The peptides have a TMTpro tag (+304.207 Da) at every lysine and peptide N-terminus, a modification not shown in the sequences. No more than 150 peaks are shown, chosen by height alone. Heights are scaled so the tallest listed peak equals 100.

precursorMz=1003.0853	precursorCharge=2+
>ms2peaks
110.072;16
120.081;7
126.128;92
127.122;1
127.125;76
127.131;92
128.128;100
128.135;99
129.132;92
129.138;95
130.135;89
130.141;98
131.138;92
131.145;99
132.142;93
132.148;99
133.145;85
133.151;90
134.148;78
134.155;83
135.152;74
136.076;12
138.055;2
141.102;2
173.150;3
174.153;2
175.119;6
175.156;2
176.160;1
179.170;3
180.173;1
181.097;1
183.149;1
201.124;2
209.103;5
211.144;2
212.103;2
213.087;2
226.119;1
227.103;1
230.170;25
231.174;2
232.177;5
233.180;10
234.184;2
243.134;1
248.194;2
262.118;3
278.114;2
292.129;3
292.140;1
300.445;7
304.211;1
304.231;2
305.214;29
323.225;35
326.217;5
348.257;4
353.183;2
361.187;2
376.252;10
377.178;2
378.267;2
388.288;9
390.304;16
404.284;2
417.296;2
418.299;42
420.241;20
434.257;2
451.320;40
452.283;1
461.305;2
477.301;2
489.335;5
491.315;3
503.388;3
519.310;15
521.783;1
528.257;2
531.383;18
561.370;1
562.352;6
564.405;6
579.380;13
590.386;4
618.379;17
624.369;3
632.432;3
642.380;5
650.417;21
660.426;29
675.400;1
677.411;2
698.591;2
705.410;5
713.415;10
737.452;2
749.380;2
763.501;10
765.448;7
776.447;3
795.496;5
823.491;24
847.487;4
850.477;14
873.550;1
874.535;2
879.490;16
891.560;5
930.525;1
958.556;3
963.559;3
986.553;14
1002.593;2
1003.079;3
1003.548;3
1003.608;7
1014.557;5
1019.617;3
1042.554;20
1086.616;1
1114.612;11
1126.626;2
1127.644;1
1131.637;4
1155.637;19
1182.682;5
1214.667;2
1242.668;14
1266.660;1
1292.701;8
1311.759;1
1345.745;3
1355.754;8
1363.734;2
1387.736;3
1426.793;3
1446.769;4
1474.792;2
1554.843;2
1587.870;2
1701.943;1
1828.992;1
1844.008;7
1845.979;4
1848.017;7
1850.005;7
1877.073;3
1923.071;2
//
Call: LIEYYQQLAQK
Confidence in the match: 99%
Modifications: only the fixed ones
Molecular formula: C81[13C]14H151N17[15N]4O25
Share of listed intensity explained: 81%
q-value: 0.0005
From protein: Dynactin subunit 4 (DCTN4, Q9UJW0)
Position in protein: 147-157
Precursor neutral mass: 2004.156 Da
Stretches of unproven order: none
Labelled peaks: [(128.128, "tag reporter"), (131.145, "tag reporter"), (132.148, "tag reporter"), (128.135, "tag reporter"), (130.141, "tag reporter"), (129.138, "tag reporter"), (132.142, "tag reporter"), (131.138, "tag reporter"), (127.131, "tag reporter"), (126.128, "tag reporter"), (129.132, "tag reporter"), (133.151, "tag reporter"), (130.135, "tag reporter"), (133.145, "tag reporter"), (134.155, "tag reporter"), (134.148, "tag reporter"), (127.125, "tag reporter"), (135.152, "tag reporter"), (418.299, "b1"), (451.320, "y1"), (305.214, "cleaved tag"), (660.426, "b3"), (823.491, "b4"), (650.417, "y3"), (531.383, "b2"), (390.304, "a1"), (986.553, "b5"), (1242.668, "b7"), (579.380, "y2"), (136.076, "immonium Y"), (1114.612, "b6"), (763.501, "y4"), (1355.754, "b8"), (562.352, "y2-NH3"), (795.496, "a4"), (1182.682, "y7"), (891.560, "y5"), (632.432, "a3"), (1019.617, "y6"), (958.556, "a5"), (1426.793, "b9"), (1003.079, "prec^2+"), (503.388, "a2"), (1345.745, "y8"), (874.535, "y5-NH3"), (1214.667, "a7"), (1474.792, "y9"), (1554.843, "b10"), (1587.870, "y10"), (1086.616, "a6"), (127.122, "tag reporter"), (561.370, "y2-H2O")]

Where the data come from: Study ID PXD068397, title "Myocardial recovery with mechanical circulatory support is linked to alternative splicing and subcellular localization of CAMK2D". The origin of the sample is Homo sapiens. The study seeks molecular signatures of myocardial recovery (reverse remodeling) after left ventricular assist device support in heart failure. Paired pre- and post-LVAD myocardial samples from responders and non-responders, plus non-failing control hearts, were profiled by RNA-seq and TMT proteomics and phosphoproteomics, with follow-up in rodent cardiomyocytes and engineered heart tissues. Proteolysis: trypsin. The peptides were measured on Q Exactive HF-X. Processing: isotope clusters collapsed and converted to charge 1; other peaks left as measured.